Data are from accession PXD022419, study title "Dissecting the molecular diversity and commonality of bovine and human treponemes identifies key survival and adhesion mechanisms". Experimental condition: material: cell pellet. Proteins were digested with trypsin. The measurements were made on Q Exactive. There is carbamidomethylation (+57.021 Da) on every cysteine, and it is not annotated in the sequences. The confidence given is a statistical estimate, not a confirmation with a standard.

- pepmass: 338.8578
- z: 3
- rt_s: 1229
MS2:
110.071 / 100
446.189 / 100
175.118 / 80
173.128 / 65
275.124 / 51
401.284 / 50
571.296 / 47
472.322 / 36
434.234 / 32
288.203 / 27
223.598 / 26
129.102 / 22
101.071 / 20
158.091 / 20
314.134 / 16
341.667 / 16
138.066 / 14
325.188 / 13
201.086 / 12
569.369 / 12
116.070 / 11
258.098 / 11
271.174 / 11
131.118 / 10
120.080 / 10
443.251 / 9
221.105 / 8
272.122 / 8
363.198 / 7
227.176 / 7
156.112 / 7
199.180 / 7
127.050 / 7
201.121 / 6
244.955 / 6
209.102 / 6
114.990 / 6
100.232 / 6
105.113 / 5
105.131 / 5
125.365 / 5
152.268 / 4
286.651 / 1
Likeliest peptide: HHGNPALLR
Confidence: very strong, 99%
Mods: none; Molecular formula: C44H71N17O11; Monoisotopic mass: 1013.5519 Da; Mass error: -0.3 ppm; Bond coverage: 6 of 8; Protein: Xanthine dehydrogenase accessory protein XdhC (HMPREF9195_01585, A0AA87NQC5); Location: 285-293; Observed mass: 1013.552 Da; Order not fixed by the main ion series: G3-N4
Explained peaks: 110.071: imm(H) | 138.066: b2++ | 158.091: y1-NH3+ | 175.118: y1+ | 199.180: internal LL-CO | 223.598: b4++ | 227.176: internal LL | 271.174: y2-NH3+ | 272.122: b5++ | 275.124: b2+ | 288.203: y2+ | 314.134: b3-H2O+ | 401.284: y3+ | 446.189: b4+ | 472.322: y4+ | 569.369: y5+